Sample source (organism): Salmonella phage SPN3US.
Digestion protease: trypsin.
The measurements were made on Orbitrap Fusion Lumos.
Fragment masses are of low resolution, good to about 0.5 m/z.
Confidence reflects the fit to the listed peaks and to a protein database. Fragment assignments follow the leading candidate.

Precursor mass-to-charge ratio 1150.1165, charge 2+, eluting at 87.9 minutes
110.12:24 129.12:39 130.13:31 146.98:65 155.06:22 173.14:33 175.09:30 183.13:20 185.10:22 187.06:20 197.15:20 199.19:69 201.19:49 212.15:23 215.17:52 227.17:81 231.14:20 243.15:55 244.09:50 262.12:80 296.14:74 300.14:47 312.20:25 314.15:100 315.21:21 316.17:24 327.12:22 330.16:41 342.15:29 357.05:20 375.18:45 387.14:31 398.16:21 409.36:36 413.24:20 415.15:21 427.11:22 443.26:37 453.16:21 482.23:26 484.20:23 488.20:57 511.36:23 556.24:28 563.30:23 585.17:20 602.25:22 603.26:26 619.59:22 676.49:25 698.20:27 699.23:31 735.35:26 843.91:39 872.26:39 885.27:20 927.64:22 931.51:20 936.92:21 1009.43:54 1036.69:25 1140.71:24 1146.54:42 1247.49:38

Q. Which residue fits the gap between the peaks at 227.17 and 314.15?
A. The peaks are 86.98 apart, matching serine (S) with residue mass 87.03.

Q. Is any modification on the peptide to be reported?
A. No, none.

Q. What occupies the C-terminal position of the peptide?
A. That is lysine (K).

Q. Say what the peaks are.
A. 146.98 (y1 +K); 262.12 (y2 +D); 375.18 (y3 +L); 488.20 (y4 +L); 603.26 (y5 +D); 1009.43 (y9); 1146.54 (y10 +H); 1247.49 (y11 +T); 843.91 (y16++); 872.26 (y17++ +G); 936.92 (y18++ +E); 227.17 (b2 +LL); 314.15 (b3 +S); 427.11 (b4 +L); 556.24 (b5 +E); 129.12 (y1-H2O); 296.14 (b3-H2O); 199.19 (a2); 110.12 (imm(H))

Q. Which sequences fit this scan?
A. LLSLEGPTGALTHGTFTDLLDK
Estimated confidence: high, 99%
Alternative assignments: nothing close

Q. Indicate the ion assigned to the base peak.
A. The peak at m/z 314.15 is the ion b3, which here means the first 3 residues (LLS), charge 1+.

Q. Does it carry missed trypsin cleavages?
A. No, none.